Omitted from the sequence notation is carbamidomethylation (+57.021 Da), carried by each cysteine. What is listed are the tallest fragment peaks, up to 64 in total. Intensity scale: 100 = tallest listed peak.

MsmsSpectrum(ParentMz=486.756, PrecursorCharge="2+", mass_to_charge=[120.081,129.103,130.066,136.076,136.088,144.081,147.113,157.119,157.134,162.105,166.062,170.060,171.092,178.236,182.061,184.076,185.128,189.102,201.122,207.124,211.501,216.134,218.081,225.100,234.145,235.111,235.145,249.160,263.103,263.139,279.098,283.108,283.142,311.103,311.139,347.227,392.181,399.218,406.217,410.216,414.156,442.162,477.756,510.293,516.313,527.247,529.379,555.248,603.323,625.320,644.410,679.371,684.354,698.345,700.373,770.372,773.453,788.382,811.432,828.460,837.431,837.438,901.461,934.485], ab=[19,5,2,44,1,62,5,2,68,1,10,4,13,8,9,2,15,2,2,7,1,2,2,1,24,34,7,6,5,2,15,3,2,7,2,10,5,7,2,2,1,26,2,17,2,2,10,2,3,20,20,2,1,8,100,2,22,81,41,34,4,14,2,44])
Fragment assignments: 147.113 is y1 +K, 234.145 is y2 +S, 347.227 is y3 +I, 510.293 is y4 +Y, 625.320 is y5 +D, 788.382 is y6 +Y, 901.461 is y7 +I, 185.128 is b2 +AI, 129.103 is y1-H2O, 216.134 is y2-H2O, 770.372 is y6-H2O, 157.134 is a2, 392.181 is int. IYD, 442.162 is int. YDY, 555.248 is int. IYDY, 136.076 is Y immonium
Sequence: AIYDYISK (tentative) / ALYDYISK (tentative)
The sequence fits with Ile and with Leu.
Observed mass: 971.497 Da

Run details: The study's record names Spodoptera frugiperda and Trichoplusia ni. Recorded for this sample: strain: High Five; material: cells; extract: tryptic peptides, high pH reversed-phase prefractionated; method: MaxQuant Andromeda peak list, HCD FTMS. Proteolytic enzyme: trypsin. Charge deconvolution was applied to those fragments whose charge was readable.